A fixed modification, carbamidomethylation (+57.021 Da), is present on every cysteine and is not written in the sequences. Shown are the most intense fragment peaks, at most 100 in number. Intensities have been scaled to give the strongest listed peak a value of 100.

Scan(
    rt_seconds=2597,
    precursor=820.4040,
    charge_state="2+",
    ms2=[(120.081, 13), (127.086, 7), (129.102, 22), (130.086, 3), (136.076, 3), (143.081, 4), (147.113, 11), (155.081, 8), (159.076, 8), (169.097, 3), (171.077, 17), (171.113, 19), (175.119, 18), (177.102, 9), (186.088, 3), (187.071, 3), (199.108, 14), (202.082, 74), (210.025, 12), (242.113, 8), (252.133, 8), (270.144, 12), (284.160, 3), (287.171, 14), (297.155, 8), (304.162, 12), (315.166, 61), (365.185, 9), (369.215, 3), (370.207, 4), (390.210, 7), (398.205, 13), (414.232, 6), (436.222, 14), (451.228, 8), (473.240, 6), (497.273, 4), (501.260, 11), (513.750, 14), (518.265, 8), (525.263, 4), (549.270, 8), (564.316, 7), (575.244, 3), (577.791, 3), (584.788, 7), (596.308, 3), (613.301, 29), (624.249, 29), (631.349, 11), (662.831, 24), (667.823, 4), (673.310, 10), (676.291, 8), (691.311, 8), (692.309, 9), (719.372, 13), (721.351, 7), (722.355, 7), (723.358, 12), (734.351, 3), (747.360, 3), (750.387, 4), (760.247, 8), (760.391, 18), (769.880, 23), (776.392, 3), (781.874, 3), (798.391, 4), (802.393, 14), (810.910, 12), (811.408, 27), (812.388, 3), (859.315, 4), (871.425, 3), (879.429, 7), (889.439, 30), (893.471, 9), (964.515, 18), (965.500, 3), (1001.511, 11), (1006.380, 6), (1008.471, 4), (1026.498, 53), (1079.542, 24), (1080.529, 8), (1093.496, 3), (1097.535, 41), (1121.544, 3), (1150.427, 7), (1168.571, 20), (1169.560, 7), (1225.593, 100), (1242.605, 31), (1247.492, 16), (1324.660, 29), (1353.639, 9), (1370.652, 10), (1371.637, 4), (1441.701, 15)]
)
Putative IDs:
1) SNLVGAAHEELQQSR at M+1 (confidence 90%)
Modifications: none
Chemical formula: C67H111N23O25
Theoretical neutral mass: 1637.8121 Da
Explained intensity: 53%
Protein match: Prelamin-A/C (LMNA, P02545)
Protein positions: 282-296
Organism: Homo sapiens
Observed mass: 1638.793 Da (M+1 peak)
Peak identities: {"175.119": "y1", "390.210": "y3", "518.265": "y4", "631.349": "y5", "760.391": "y6", "889.439": "y7", "1026.498": "y8", "513.750": "y8++", "1097.535": "y9", "549.270": "y9++", "1168.571": "y10", "584.788": "y10++", "1225.593": "y11", "613.301": "y11++", "1324.660": "y12", "662.831": "y12++", "719.372": "y13++", "776.392": "y14++", "202.082": "b2", "315.166": "b3", "414.232": "b4", "750.387": "b8", "879.429": "b9", "1008.471": "b10", "1121.544": "b11", "871.425": "y7-H2O", "436.222": "y7-H2O++", "297.155": "b3-H2O", "525.263": "b6-NH3", "596.308": "b7-NH3", "287.171": "a3", "810.910": "precursor-H2O++", "811.408": "precursor-NH3++", "143.081": "int AA", "370.207": "int LQQ"}

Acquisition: Species: Homo sapiens. Conditions of this sample: material: lung tissue; clinical group: adjacent non-malignant lung tissue; method: nanoLC-MS/MS, Q Exactive Plus, data-dependent, label-free. These are HCD spectra.